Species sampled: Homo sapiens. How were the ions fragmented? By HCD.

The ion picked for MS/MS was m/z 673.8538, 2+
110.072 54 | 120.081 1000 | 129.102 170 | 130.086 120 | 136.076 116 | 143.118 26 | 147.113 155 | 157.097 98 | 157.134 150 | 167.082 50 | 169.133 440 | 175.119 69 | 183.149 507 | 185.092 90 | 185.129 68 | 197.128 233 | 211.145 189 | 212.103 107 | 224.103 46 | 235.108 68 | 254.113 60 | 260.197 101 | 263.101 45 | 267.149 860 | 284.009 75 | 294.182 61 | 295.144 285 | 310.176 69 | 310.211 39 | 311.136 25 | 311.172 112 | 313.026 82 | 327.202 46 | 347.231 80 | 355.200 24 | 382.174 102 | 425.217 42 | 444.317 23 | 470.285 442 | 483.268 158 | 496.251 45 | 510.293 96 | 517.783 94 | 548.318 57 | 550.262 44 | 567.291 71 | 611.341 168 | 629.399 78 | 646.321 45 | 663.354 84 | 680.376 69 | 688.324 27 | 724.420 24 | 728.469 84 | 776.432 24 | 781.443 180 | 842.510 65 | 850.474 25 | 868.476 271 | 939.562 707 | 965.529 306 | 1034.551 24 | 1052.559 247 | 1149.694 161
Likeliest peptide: FFSPSGLTYSLK (confidence 99%)
PTMs: none; Calculated mass: 1345.6918 Da; Error: +0.9 ppm; Intensity explained: 52%; Cleavages seen: 10 of 11; Source protein: Uroporphyrinogen-III synthase (Mgu, P10746); Species: Homo sapiens; Neutral mass: 1345.693 Da; Order not shown by the fragments: none
Fragment matches:
110.072 54 "?" | 120.081 1000 "imm F" | 129.102 170 "y1-18" | 130.086 120 "y1-17" | 136.076 116 "imm Y" | 143.118 26 "?" | 147.113 155 "y1" | 157.097 98 "int(SP-28)" | 157.134 150 "?" | 167.082 50 "int(SP-18)" | 169.133 440 "?" | 175.119 69 "?" | 183.149 507 "?" | 185.092 90 "int(SP)" | 185.129 68 "?" | 197.128 233 "?" | 211.145 189 "?" | 212.103 107 "?" | 224.103 46 "?" | 235.108 68 "int(FS)" | 254.113 60 "?" | 260.197 101 "y2" | 263.101 45 "?" | 267.149 860 "a2" | 284.009 75 "?" | 294.182 61 "?" | 295.144 285 "b2" | 310.176 69 "?" | 310.211 39 "?" | 311.136 25 "?" | 311.172 112 "?" | 313.026 82 "?" | 327.202 46 "?" | 347.231 80 "y3" | 355.200 24 "int(PSGL)" | 382.174 102 "b3" | 425.217 42 "?" | 444.317 23 "?" | 470.285 442 "?" | 483.268 158 "y9^2+" | 496.251 45 "?" | 510.293 96 "y4" | 517.783 94 "y10-18^2+" | 548.318 57 "?" | 550.262 44 "?" | 567.291 71 "?" | 611.341 168 "y5" | 629.399 78 "?" | 646.321 45 "?" | 663.354 84 "?" | 680.376 69 "?" | 688.324 27 "?" | 724.420 24 "y6" | 728.469 84 "?" | 776.432 24 "?" | 781.443 180 "y7" | 842.510 65 "?" | 850.474 25 "y8-18" | 868.476 271 "y8" | 939.562 707 "?" | 965.529 306 "y9" | 1034.551 24 "y10-18" | 1052.559 247 "y10" | 1149.694 161 "?"